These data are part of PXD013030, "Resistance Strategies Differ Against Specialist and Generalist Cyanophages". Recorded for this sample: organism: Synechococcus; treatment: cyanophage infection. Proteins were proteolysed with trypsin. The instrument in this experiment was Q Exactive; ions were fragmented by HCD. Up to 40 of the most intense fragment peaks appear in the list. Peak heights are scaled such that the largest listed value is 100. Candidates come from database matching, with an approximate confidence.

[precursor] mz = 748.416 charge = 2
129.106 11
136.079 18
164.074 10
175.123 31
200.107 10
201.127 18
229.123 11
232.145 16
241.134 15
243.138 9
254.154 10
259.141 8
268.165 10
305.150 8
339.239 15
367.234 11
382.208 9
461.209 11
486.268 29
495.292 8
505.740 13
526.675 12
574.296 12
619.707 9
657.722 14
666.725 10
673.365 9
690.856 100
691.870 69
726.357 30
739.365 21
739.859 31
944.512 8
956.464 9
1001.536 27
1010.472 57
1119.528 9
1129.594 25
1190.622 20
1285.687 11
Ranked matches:
1) LPGVQGGTLVLGGDGR (99%)
Calculated monoisotopic mass: 1494.8154 Da; Explained intensity: 29%; Bonds covered: 9 of 15; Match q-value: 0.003; Specificity: one end was not made by the enzyme; Order not shown by the fragments: G7-L9, G12-R16
Marked peaks: b3 at 268.17, a4 at 339.24, b4 at 367.23, int. PGVQ at 382.21, y5 at 461.21, b5 at 495.29, y6 at 574.30, y7 at 673.37, y15^2 at 691.87, y10 at 944.51, y11 at 1001.54, y12 at 1129.59, y14 at 1285.69